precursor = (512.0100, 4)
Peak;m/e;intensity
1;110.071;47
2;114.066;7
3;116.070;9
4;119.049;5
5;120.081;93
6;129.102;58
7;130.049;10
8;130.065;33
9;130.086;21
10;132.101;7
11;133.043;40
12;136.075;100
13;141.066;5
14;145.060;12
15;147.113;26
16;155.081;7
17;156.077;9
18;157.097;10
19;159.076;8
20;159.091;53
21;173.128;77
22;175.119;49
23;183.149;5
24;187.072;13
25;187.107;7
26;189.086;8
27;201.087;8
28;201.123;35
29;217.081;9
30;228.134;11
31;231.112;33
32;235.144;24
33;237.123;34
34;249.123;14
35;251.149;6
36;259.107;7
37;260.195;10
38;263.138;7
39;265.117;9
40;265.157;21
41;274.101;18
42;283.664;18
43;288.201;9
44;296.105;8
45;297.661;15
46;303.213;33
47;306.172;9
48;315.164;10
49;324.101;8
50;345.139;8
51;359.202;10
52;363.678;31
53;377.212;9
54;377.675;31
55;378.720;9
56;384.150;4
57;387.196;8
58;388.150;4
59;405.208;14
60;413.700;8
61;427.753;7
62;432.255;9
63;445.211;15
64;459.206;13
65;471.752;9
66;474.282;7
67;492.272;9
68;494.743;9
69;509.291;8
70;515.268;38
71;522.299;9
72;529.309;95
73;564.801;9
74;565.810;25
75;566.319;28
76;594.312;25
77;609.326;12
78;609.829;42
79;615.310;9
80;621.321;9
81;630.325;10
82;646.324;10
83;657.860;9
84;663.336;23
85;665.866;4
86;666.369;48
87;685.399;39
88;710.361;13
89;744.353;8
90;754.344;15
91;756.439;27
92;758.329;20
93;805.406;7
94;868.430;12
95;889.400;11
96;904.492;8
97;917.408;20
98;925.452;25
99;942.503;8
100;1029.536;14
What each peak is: 175.119 y1, 303.213 y2, 432.255 y3, 529.309 y4, 265.157 y4²⁺, 685.399 y6, 756.439 y7, 378.720 y7²⁺, 942.503 y9, 471.752 y9²⁺, 1029.536 y10, 515.268 y10²⁺, 564.801 y11²⁺, 594.312 b5, 297.661 b5²⁺, 754.344 b6, 377.675 b6²⁺, 917.408 b7, 459.206 b7²⁺, 566.319 a5, 228.134 AGV internal, 274.101 SGE internal, 345.139 SGEA internal, 133.043 C(cam) immonium, 136.075 Y immonium, 159.091 W immonium
Sequence: PRGPWC[+57.0215]YVSGEAGVPEKR - fairly confident, 90%
PTMs: carbamidomethylation on C6
Formula: C90H137N27O26S
Monoisotopic mass: 2043.9949 Da
Precursor mass error: +7.8 ppm
Intensity explained: 38%
Bond coverage: 11 of 17
Protein match: Phosphoinositide-3-kinase-interacting protein 1 (PIK3IP1, Q96FE7)
Residues: 77-94
Organism: Homo sapiens
Precursor neutral mass: 2044.011 Da

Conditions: Organism of origin: Homo sapiens. Peptide fragmentation: HCD.